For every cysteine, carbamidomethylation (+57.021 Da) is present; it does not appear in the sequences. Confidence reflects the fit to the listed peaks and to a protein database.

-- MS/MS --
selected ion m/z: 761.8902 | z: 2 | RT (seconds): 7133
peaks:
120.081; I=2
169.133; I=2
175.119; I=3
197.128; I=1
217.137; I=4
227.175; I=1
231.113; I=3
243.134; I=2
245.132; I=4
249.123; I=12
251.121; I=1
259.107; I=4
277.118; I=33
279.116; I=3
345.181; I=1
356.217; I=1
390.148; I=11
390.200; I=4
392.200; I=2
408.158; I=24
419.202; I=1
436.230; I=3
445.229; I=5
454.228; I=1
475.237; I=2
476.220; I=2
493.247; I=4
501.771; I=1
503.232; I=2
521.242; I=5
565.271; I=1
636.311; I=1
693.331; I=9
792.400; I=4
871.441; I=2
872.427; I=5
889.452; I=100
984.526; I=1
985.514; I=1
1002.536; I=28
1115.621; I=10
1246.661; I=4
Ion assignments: F immonium (120.081), int. PV-CO (169.133), y1 (175.119), int. PV (197.128), int. MI-CO (217.137), int. IL (227.175), int. MI (245.132), a2 (249.123), int. FM-CO (251.121), b2-H2O (259.107), b2 (277.118), int. FM (279.116), b3-H2O (390.148), int. FMI (392.200), b3 (408.158), y3-NH3 (419.202), y3 (436.230), y8^2 (445.229), int. PVGAE (454.228), a4 (493.247), y9^2 (501.771), b4-H2O (503.232), b4 (521.242), y4 (565.271), y5 (636.311), y6 (693.331), y7 (792.400), y8-H2O (871.441), y8-NH3 (872.427), y8 (889.452), y9-H2O (984.526), y9-NH3 (985.514), y9 (1002.536), y10 (1115.621), y11 (1246.661)
Proposed peptide: EFMILPVGAENFR
Reliability: 0.99
Modified residues: none
Error: +0.6 ppm
Matched intensity: 95%
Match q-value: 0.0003
Species: Bos taurus
Peptide ends: one end was not made by the enzyme

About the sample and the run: Species sampled: Bos taurus. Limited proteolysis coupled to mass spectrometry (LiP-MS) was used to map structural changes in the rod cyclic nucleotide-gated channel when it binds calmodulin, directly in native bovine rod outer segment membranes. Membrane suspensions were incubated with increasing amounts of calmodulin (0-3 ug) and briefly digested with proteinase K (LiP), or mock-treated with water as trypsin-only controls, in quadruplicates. Experimental condition: material: rod outer segment membranes. For digestion, trypsin was used. Run on Orbitrap Exploris 480, fragmented with HCD.